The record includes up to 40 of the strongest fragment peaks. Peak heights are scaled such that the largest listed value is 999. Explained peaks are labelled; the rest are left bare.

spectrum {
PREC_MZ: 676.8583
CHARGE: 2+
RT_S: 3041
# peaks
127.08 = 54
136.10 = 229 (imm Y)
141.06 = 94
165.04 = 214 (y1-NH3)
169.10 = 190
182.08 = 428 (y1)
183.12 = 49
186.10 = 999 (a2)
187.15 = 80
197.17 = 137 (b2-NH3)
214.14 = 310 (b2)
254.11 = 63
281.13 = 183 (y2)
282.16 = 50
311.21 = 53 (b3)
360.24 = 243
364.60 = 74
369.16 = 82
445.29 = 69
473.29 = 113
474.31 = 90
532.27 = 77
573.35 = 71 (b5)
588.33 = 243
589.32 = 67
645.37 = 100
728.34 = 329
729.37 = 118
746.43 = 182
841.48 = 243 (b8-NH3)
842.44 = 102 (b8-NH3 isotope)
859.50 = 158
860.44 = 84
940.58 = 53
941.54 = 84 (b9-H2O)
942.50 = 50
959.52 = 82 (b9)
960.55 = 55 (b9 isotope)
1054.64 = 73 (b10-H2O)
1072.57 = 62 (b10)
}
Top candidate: NVPVYLDGTLVY
Estimated confidence: secure
Theoretical neutral mass: 1351.7024 Da | Intensity explained: 55% | Bond coverage: 6 of 11 | Protein match: cellulase (Ccel_1648, B8I2K6) | Taxon: Ruminiclostridium cellulolyticum | Observed mass: 1351.702 Da | Peptide ends: one end was not made by the enzyme | Order not fixed by the main ion series: N1-V2, V4-Y5, L6-T9

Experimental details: Conditions of this sample: organism: Ruminiclostridium cellulolyticum + Desulfovibrio vulgaris + Methanospirillum hungatei + Methanosaeta concilii; strain: H10 + Hildenborough + JF-1 + GP6; material: cells (quad-culture cell pellet); medium: modified VM medium with 10 g/L cellulose. Digestion: trypsin. Instrument: LTQ Orbitrap Elite; fragmentation: HCD. Low-resolution MS/MS; allow 0.5 m/z on fragment masses.